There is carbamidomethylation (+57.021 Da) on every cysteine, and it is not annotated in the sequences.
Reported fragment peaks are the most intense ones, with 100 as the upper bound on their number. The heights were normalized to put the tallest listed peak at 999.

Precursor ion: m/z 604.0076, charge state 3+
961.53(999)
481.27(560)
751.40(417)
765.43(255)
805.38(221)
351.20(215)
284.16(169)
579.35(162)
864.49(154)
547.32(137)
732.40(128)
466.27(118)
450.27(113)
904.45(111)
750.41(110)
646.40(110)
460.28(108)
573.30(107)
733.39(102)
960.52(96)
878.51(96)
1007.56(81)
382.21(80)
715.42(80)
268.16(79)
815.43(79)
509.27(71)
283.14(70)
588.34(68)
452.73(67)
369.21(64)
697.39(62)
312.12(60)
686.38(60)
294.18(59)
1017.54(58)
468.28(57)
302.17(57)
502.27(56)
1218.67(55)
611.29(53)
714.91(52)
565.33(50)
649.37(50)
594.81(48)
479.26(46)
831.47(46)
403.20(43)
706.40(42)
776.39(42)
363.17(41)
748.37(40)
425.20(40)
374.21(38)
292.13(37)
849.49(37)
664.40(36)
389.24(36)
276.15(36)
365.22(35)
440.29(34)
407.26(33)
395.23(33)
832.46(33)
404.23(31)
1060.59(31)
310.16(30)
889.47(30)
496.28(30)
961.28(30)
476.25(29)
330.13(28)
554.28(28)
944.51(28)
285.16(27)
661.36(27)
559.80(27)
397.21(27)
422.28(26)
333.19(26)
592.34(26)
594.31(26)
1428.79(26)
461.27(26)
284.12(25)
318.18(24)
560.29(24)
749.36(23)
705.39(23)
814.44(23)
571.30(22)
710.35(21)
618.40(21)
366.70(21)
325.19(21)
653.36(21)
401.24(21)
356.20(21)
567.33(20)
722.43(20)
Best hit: NAPVPIGTVPIYQALEK [0.99]
Formula: C84H136N20O24
Precursor error: -1.5 ppm
Intensity explained: 54%
Cleavages seen: 13 of 16
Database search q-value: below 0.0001
Source protein: Phosphomethylpyrimidine synthase (thiC, Q1D4L3)
Protein positions: 278-294
Taxon: Myxococcus xanthus
Observed mass: 1809.001 Da
Fragment assignments:
- internal-APV, 268.16
- y2, 276.15
- b3, 283.14
- internal-YQ, 292.13
- internal-PVP, 294.18
- internal-YQA, 363.17
- internal-APVP, 365.22
- internal-PIGT, 369.21
- internal-PIY, 374.21
- b4, 382.21
- y3, 389.24
- internal-PVPI, 407.26
- y4, 460.28
- internal-PIGTV, 468.28
- internal-IYQA, 476.25
- b5, 479.26
- y8 2+, 481.27
- internal-PIYQ, 502.27
- internal-PVPIGT, 565.33
- y5-NH3, 571.30
- internal-PIYQA, 573.30
- y5, 588.34
- b6, 592.34
- b7, 649.37
- internal-PIYQAL, 686.38
- y13-NH3 2+, 706.40
- y13 2+, 714.91
- b8-H2O, 732.40
- b8-NH3, 733.39
- b8, 750.41
- y6, 751.40
- b9-H2O, 831.47
- b9-NH3, 832.46
- b9, 849.49
- y7, 864.49
- y8-NH3, 944.51
- y8, 961.53
- y9, 1060.59
- y11, 1218.67
- y13, 1428.79
Probably co-isolated: STLVGHDTFTK, charge 2, m/z 603.31; its peaks: b3 302.17, y3 395.23, b4 401.24, y4 496.28, b7 710.35, y7 805.38, y8 904.45, y9 1017.54

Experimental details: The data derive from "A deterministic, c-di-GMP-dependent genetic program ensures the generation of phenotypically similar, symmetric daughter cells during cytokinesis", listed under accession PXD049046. organism=Myxococcus xanthus. Sample details: material: cells; treatment: biotin 100 µM and cephalexin 35 µg/ml; time: 4 h; medium: 1% CTT liquid medium; extract: streptavidin enrichment of biotinylated proteins, on-bead tryptic digest. Digestion protease: trypsin. Recorded with HCD fragmentation (instrument: Orbitrap Exploris 480).